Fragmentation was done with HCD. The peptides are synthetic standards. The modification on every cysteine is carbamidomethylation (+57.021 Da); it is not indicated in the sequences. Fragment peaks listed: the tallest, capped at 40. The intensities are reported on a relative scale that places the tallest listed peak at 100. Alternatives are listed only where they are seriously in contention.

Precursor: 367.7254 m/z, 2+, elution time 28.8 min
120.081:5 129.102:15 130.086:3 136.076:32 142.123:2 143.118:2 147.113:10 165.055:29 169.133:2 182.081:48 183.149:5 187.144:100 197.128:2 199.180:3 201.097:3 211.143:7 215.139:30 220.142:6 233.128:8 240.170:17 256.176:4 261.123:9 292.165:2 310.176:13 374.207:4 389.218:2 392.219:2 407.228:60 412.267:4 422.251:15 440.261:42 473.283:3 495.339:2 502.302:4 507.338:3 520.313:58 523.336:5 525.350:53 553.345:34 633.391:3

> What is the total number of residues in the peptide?
6 residues long.

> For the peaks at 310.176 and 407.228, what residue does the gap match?
A gap of 97.052 fits proline (P), residue mass 97.053.

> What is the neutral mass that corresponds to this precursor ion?
733.436 Da, found by subtracting 1.00728 from the m/z and multiplying the difference by 2.

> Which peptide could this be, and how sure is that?
- TIIPYK, probability 99%

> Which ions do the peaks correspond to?
129.102 is y1-H2O; 130.086 is y1-NH3; 136.076 is imm(Y); 147.113 is y1; 183.149 is internal IP-CO; 187.144 is a2; 197.128 is b2-H2O; 211.143 is internal IP; 215.139 is b2; 233.128 is internal PY-CO; 261.123 is internal PY; 292.165 is y2-H2O; 310.176 is y2; 374.207 is internal IPY; 389.218 is y3-H2O; 407.228 is y3; 502.302 is y4-H2O; 520.313 is y4; 633.391 is y5